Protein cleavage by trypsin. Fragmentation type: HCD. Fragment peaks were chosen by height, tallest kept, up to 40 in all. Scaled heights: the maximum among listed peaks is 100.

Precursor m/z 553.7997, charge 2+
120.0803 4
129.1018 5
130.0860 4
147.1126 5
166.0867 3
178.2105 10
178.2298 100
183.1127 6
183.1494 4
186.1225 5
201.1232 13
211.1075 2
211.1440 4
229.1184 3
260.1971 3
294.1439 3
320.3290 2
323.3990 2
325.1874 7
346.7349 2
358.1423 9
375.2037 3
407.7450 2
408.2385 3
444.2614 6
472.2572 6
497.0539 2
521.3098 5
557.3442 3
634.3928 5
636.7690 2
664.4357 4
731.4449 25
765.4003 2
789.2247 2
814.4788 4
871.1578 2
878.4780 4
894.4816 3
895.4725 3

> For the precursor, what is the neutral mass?
From (m/z − 1.00728) × 2 we get 1105.585 Da.

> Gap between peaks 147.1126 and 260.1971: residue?
The spacing of 113.0845 matches leucine or isoleucine (L/I), whose residue mass is 113.0841.

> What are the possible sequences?
1. EVM[+15.9949]PLNFLK, probability 0.99

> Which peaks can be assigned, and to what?
147.1126: y1 | 260.1971: y2 | 521.3098: y4 | 634.3928: y5 | 731.4449: y6 | 878.4780: y7 | 229.1184: b2 | 129.1018: y1-H2O | 130.0860: y1-NH3 | 814.4788: y7-CH4SO | 211.1075: b2-H2O | 358.1423: b3-H2O | 201.1232: a2 | 325.1874: int PLN | 375.2037: int LNF | 472.2572: int PLNF | 120.0803: imm(F)

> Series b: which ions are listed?
b2.

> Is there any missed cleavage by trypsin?
The peptide contains none.